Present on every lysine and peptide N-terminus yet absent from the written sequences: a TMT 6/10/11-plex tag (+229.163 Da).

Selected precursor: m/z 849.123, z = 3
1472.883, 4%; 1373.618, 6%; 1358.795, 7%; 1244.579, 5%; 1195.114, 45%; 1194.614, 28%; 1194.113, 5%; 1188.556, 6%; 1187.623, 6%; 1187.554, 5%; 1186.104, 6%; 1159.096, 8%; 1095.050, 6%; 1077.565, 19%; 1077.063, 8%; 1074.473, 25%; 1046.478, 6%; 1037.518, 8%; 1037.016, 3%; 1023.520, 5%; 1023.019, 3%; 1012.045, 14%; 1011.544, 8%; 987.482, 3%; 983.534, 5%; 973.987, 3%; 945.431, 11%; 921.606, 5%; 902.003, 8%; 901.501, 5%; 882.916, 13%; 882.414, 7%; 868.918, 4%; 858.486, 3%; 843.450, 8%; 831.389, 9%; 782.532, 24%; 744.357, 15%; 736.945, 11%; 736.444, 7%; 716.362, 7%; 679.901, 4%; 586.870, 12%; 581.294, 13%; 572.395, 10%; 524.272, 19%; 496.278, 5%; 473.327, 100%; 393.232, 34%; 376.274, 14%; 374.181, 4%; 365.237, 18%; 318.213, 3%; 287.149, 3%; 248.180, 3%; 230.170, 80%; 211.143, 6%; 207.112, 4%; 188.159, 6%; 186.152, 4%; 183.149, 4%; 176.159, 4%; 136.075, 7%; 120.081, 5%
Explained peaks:
376.274 y1
473.327 y2
572.395 y3
782.532 y5
586.870 y8^2+
1358.795 y10
679.901 y10^2+
736.444 y11^2+
901.501 y14^2+
1011.544 y16^2+
1077.063 y17^2+
393.232 b1
524.272 b2
581.294 b3
744.357 b4
831.389 b5
945.431 b6
1074.473 b7
1187.554 b8
1244.579 b9
1373.618 b10
882.414 b13^2+
987.482 b15^2+
1037.016 b16^2+
921.606 y6-17
365.237 a1
496.278 a2
716.362 a4
1046.478 a7
843.450 precursor-17^3+
183.149 internal PL-28
211.143 internal PL
120.081 immonium F
136.075 immonium Y
230.170 intact tag
736.945 y11^2+ M+1
882.916 b13^2+ M+1
902.003 y14^2+ M+1
1012.045 y16^2+ M+1
1037.518 b16^2+ M+1
1077.565 y17^2+ M+1
1188.556 b8 M+1
Plausible peptides:
* YMGYSNEIGESFRPLVPK (0.99)
Calculated mass: 2544.3452 Da; Explained intensity: 78%; Cleavages seen: 14 of 17; Order not fixed by the main ion series: S11-R13, P14-L15

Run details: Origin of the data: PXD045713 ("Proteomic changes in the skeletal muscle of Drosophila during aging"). Sample organism: Drosophila melanogaster. Experimental condition: run type: fraction series; strain: w1118; material: thorax (skeletal muscle), male; mixed conditions: age 1 week and 8 weeks; fraction: 4. Proteolytic enzyme: trypsin. Acquisition details: instrument Orbitrap Fusion, fragmentation HCD.